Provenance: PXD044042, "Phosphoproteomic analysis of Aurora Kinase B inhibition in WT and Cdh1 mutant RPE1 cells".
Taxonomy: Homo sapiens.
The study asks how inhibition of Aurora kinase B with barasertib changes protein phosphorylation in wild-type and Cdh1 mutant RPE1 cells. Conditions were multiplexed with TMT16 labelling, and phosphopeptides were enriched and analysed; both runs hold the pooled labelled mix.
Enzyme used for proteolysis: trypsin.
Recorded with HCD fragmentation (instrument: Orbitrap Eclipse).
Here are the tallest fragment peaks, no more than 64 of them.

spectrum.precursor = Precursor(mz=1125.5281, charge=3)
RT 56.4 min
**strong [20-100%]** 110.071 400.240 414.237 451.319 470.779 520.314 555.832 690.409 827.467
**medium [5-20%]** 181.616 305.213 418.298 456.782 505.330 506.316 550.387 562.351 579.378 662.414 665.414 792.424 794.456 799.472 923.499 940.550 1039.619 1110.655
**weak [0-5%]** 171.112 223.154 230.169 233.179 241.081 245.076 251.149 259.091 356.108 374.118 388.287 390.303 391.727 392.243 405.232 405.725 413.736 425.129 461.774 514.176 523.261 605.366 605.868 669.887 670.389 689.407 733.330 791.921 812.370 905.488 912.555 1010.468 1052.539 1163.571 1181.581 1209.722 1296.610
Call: [TMTpro]-ISGQHLVAVEEDAES[Phospho]EDEEEEDVK[TMTpro], 99%
Modified residues: a TMTpro tag on the N-terminus, phosphorylation on S15 and a TMTpro tag on K24 | Formula: C126[13C]14H223N30[15N]4O59P | Theoretical neutral mass: 3373.5583 Da | Bonds covered: 19 of 23 | Protein: Nucleophosmin (NPM1, P06748) | Position in protein: 111-134 | Species: Homo sapiens | Cleavage: one end was not made by the enzyme | Stretches of unproven order: E11-D12, A13-E16
Ions assigned: [(451.319, "y1+"), (550.387, "y2+"), (665.414, "y3+"), (794.456, "y4+"), (923.499, "y5+"), (1052.539, "y6+"), (1181.581, "y7+"), (1296.610, "y8+"), (418.298, "b1+"), (505.330, "b2+"), (562.351, "b3+"), (690.409, "b4+"), (827.467, "b5+"), (414.237, "b5++"), (940.550, "b6+"), (470.779, "b6++"), (1039.619, "b7+"), (520.314, "b7++"), (1110.655, "b8+"), (555.832, "b8++"), (1209.722, "b9+"), (605.366, "b9++"), (669.887, "b10++"), (791.921, "b12++"), (905.488, "y5-H2O+"), (1163.571, "y7-H2O+"), (405.232, "b5-H2O++"), (405.725, "b5-NH3++"), (461.774, "b6-H2O++"), (390.303, "a1+"), (662.414, "a4+"), (799.472, "a5+"), (912.555, "a6+"), (171.112, "internal VA"), (223.154, "internal HL-CO"), (241.081, "internal EE-H2O"), (245.076, "internal ED"), (251.149, "internal HL"), (259.091, "internal EE"), (356.108, "internal EED-H2O"), (374.118, "internal EED"), (110.071, "H immonium"), (305.213, "intact tag"), (605.868, "b9++ M+1"), (670.389, "b10++ M+1"), (792.424, "b12++ M+1")]